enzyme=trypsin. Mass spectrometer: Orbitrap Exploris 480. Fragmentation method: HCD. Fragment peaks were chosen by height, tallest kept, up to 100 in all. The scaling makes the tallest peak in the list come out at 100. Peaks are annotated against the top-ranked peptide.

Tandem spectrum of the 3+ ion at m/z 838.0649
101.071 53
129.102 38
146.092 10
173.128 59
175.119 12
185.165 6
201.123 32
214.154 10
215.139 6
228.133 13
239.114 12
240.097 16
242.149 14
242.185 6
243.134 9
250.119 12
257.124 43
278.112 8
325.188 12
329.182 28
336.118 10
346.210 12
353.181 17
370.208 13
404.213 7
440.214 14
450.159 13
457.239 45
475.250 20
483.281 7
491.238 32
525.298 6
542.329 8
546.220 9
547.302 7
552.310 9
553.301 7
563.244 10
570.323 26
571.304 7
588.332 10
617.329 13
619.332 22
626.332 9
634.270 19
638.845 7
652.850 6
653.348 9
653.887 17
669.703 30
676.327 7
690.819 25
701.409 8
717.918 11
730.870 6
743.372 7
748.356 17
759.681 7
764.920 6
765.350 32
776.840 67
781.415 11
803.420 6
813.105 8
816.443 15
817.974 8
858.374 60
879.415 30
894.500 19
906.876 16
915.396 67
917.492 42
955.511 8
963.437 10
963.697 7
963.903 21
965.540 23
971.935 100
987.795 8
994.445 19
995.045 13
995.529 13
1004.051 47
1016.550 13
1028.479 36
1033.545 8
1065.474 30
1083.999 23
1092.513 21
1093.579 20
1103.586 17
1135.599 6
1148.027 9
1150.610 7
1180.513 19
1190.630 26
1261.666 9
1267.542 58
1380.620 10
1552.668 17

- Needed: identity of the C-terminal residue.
  R, arginine.

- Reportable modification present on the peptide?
  None to report.

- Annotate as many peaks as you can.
  Q immonium	101.071
a(2)	173.128
y(1)	175.119
b(2)	201.123
internal LQ-CO	214.154
internal LN	228.133
internal LQ	242.149
internal NY-CO	250.119
internal QQ	257.124
internal NY	278.112
b(3)	329.182
internal YGD	336.118
internal LQQ	370.208
y(7)^2	440.214
internal NYGD	450.159
b(4)	457.239
y(4)	491.238
a(5)	542.329
b(5)-H2O	552.310
b(5)-NH3	553.301
b(5)	570.323
y(5)	619.332
y(11)^2	634.270
y(12)^2	690.819
y(14)^2	776.840
y(15)^2	858.374
y(7)	879.415
y(16)-NH3^2	906.876
y(16)^2	915.396
y(17)-NH3^2	963.437
y(17)^2	971.935
y(8)	994.445
y(18)^2	1028.479
y(9)	1065.474
y(19)-NH3^2	1083.999
y(19)^2	1092.513
y(20)-NH3^2	1148.027
y(10)	1180.513
y(11)	1267.542
y(12)	1380.620
y(14)	1552.668

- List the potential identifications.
  1) SLQQILNYGDISDADMEKGQMR, 99%
Probably co-isolated: LEDGRPLLAQGTASSVTDLLAQEK (3+), giving b(2) 243.134, y(3) 404.213, y(4) 475.250, y(5) 588.332, b(7) 781.415, y(7) 816.443, b(8) 894.500, y(8) 917.492, b(9) 965.540, y(11) 1190.630, y(12) 1261.666